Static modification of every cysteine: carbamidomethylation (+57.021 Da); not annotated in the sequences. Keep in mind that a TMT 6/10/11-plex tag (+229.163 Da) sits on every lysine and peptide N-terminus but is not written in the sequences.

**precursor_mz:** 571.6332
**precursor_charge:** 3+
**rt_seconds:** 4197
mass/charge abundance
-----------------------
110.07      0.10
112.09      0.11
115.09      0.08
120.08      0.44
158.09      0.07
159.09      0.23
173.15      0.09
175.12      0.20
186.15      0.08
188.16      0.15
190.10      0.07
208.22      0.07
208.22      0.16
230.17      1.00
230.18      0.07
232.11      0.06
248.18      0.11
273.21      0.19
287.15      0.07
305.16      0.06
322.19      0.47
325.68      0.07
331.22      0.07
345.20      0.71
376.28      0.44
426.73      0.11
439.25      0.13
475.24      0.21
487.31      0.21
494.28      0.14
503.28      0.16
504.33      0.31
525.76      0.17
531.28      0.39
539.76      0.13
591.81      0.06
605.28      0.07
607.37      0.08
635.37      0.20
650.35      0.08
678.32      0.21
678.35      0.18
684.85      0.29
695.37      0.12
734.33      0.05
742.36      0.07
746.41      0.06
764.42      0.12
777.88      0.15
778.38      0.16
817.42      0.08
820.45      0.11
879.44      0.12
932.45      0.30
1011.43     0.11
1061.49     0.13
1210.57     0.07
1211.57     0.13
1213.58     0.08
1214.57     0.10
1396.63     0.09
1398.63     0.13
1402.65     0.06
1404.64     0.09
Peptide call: DWFRDEMQK
Certainty: 0.99
Runners-up: none close
Modifications: only the fixed ones
Elemental formula: C71[13C]8H119N17[15N]2O21S
Precursor error: +1.2 ppm
Backbone bonds with an ion: 8 of 8
Protein: Eukaryotic translation initiation factor 5B (EIF5B, O60841)
Location: 1196-1204
Organism: Homo sapiens
Precursor neutral mass: 1711.878 Da
Residues the ladder does not order: none
Marked peaks: 376.28: y1; 504.33: y2; 635.37: y3; 764.42: y4; 879.44: y5; 591.81: y7²⁺; 684.85: y8²⁺; 345.20: b1; 531.28: b2; 678.35: b3; 475.24: b5²⁺; 539.76: b6²⁺; 605.28: b7²⁺; 487.31: y2-NH3; 746.41: y4-H2O; 817.42: b4-NH3; 932.45: b5-NH3; 1061.49: b6-NH3; 503.28: a2; 650.35: a3; 112.09: imm(R-NH3); 120.08: imm(F); 159.09: imm(W); 230.17: intact tag

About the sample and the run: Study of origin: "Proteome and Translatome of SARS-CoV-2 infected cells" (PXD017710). The sample was obtained from Homo sapiens. Conditions of this sample: run type: fraction series; material: cells; fraction: 5. Digested with trypsin. Mass spectrometer Q Exactive HF, fragmentation HCD.